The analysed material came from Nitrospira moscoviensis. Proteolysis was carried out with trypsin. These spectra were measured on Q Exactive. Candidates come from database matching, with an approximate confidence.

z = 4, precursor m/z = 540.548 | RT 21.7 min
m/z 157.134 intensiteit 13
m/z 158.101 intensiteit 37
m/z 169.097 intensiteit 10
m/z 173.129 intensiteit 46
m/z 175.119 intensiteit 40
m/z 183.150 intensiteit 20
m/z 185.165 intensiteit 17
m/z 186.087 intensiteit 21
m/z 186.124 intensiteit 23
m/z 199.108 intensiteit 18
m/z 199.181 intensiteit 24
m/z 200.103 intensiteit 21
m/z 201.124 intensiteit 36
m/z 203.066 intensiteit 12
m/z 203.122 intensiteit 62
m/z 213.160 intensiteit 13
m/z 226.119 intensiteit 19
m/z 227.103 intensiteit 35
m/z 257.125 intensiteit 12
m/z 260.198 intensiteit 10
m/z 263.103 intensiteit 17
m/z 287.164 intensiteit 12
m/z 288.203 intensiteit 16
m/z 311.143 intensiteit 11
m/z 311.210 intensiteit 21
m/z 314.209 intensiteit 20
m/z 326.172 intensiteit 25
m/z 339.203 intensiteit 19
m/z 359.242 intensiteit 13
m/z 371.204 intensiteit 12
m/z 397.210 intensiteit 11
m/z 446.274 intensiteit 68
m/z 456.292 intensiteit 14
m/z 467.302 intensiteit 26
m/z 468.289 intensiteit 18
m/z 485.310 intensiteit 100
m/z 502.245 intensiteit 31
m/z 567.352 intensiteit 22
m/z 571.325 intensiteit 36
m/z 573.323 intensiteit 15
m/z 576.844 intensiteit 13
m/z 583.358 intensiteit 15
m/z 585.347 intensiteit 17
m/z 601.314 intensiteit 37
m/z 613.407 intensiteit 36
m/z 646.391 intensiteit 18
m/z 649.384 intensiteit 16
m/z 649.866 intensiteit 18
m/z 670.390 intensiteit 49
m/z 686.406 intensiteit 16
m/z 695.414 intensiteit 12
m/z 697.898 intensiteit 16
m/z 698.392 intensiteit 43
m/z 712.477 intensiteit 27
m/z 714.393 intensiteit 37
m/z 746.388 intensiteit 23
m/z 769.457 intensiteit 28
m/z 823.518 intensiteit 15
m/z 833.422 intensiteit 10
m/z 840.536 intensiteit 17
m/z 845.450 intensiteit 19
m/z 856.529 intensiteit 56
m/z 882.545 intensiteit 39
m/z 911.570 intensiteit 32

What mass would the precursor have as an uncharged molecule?
Result 2158.163 Da; calc: (m/z − 1.00728) × 4.

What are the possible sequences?
MVDRVLFDSGQAQVKPAGLK - 0.99

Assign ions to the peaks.
203.12 a2 | 226.12 int(PAG) | 257.13 int(GQA) | 260.20 y2 | 339.20 int(PAGL) | 371.20 int(VDR) | 456.29 y9(2+) | 468.29 y5-NH3 | 485.31 y5 | 502.25 b4 | 573.32 a5 | 601.31 b5 | 613.41 y6 | 649.87 y13(2+) | 686.41 a6 | 712.48 y7 | 714.39 b6 | 823.52 y8-NH3 | 840.54 y8 | 911.57 y9

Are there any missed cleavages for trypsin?
1, after R4.

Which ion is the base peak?
What appears at m/z 485.310 is y5, namely the last 5 residues (PAGLK), charge 1+.

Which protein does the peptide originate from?
OmpA-like domain-containing protein (NITMOv2_2507, A0A0K2GD97), residues 386 to 405.